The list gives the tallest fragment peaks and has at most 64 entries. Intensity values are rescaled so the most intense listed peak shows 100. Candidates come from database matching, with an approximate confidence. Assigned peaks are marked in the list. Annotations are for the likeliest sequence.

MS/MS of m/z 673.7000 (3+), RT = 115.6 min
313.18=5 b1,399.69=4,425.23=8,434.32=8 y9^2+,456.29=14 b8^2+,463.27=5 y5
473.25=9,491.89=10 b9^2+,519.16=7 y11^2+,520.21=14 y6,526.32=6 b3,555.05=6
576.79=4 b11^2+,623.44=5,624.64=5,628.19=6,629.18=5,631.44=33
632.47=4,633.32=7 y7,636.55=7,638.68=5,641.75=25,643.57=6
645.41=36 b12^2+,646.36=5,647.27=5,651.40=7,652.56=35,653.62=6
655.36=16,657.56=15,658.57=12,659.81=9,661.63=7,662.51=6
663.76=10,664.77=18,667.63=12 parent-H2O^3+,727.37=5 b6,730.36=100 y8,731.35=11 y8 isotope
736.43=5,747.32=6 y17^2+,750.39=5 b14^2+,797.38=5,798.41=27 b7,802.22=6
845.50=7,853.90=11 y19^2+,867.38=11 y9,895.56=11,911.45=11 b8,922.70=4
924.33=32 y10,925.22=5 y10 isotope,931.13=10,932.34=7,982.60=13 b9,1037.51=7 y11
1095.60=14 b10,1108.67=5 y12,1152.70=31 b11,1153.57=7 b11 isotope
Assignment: [TMT6plex]-T[Dehydrated]NVSGGAIALGHPLGGSGSR
ID confidence: 0.90
Modifications: a TMT 6/10/11-plex tag on the N-terminus and dehydration on T1 | Chemical formula: C83[13C]4H144N27[15N]O27 | Theoretical neutral mass: 2018.0860 Da | Matched intensity: 56% | Bonds covered: 12 of 19 | Organism: Rattus norvegicus | Precursor neutral mass: 2018.078 Da

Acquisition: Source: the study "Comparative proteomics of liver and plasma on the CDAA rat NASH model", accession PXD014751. Sample species: Rattus norvegicus. Conditions of this sample: strain: Han Wistar (RjHan:WI); time: 12 weeks on diet; diet: CDAA and CSAA animals mixed in one TMT plex. Digestion was done with trypsin. The fragmentation method was CID, and the measurements were made on Orbitrap Fusion Lumos. Expect fragment mass errors of up to 0.5 m/z.